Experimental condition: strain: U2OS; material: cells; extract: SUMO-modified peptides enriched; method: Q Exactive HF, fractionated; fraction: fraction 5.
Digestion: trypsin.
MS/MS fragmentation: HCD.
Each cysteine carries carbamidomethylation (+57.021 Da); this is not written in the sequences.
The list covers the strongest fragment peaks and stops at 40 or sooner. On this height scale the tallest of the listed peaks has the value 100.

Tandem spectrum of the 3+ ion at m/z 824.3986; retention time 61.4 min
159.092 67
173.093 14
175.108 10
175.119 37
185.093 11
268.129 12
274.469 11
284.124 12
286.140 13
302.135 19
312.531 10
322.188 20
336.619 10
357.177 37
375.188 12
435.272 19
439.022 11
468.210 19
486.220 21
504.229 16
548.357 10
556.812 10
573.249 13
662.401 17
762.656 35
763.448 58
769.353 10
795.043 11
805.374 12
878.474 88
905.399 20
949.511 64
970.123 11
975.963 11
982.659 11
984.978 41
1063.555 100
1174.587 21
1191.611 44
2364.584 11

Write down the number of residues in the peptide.
Number of residues: 22.

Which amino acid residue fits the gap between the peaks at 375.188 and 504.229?
For a gap of 129.041, the match is glutamate (E), with residue mass 129.043.

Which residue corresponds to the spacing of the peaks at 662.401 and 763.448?
Taking the difference yields 101.047, in agreement with threonine (T), residue mass 101.048.

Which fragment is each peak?
y1 175.12, y2 322.19, y3 435.27, y4 548.36, y5 662.40, y6 763.45, y7 878.47, y8 949.51, y9 1063.56, y10 1191.61, b4 375.19, b5 504.23, b8 805.37, y10-NH3 1174.59, y17-NH3(2+) 975.96, b2-H2O 185.09, b3-H2O 286.14, b4-H2O 357.18, b5-H2O 486.22, a2 175.11, int. TA 173.09, int. EPG 284.12, int. TAE 302.14, immonium W 159.09

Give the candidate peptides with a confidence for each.
TTTAEPGFMGTWQNADTNLLFR
Certainty: 99%
Competing matches: none in contention

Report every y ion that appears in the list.
y1, y2, y3, y4, y5, y6, y7, y8, y9 and y10.